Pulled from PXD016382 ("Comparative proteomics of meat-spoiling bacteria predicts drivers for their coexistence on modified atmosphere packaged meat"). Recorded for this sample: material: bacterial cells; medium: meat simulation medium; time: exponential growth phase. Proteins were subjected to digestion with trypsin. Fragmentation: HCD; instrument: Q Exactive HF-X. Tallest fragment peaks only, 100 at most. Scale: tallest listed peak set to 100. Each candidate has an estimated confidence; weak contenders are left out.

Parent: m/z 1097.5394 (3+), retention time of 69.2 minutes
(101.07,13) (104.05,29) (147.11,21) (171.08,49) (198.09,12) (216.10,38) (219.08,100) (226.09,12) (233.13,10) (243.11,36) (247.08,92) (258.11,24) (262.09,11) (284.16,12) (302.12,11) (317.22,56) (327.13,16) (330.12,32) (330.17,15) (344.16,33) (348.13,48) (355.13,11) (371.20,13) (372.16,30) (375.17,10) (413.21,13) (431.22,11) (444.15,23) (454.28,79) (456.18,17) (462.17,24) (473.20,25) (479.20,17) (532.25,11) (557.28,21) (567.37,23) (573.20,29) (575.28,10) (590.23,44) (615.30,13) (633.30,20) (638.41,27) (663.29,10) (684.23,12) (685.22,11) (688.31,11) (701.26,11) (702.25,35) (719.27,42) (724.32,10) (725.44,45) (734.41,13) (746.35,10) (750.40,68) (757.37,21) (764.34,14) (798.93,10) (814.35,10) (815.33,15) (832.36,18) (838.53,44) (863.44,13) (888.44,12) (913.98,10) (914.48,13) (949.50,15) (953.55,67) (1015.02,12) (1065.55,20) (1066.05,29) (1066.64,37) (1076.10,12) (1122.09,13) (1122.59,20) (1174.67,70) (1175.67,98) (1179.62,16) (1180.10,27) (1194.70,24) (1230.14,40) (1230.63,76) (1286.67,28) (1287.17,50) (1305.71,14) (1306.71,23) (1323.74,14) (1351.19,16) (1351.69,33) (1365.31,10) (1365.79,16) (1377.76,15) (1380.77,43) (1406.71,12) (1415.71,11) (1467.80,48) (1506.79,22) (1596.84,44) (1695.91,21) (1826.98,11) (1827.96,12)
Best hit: DMTNQEITDLTMAMVESGEQIDLSAIHGIK
Conf.: confident
Elemental formula: C137H228N36O51S3 | Error: +13.6 ppm
Labelled peaks: {"imm Q": 101.07, "imm M": 104.05, "y1": 147.11, "internal-TN-H2O": 198.09, "internal-TN": 216.10, "a2": 219.08, "internal-NQ": 243.11, "b2": 247.08, "internal-QE": 258.11, "y3": 317.22, "b3-H2O": 330.12, "internal-ITD": 330.17, "internal-TNQ": 344.16, "b3": 348.13, "internal-QEI": 371.20, "internal-NQE": 372.16, "internal-TDLT": 431.22, "y4": 454.28, "internal-TNQE": 473.20, "y5": 567.37, "b5-NH3": 573.20, "b5": 590.23, "y6": 638.41, "b6-H2O": 701.26, "b6-NH3": 702.25, "b6": 719.27, "y7": 725.44, "y14++": 734.41, "y15++": 798.93, "b7-H2O": 814.35, "b7-NH3": 815.33, "b7": 832.36, "y8": 838.53, "y17++": 913.98, "y17++ isotope": 914.48, "y18++": 949.50, "y9": 953.55, "y19++": 1015.02, "y20++": 1065.55, "y20++ isotope": 1066.05, "y10": 1066.64, "y21++": 1122.09, "y21++ isotope": 1122.59, "y11": 1194.70, "y23++": 1230.14, "y23++ isotope": 1230.63, "y24++": 1286.67, "y24++ isotope": 1287.17, "y12-NH3": 1306.71, "y12": 1323.74, "y25++": 1351.19, "y25++ isotope": 1351.69, "y13": 1380.77, "y26-NH3++": 1406.71, "y14": 1467.80, "y15": 1596.84, "y16": 1695.91}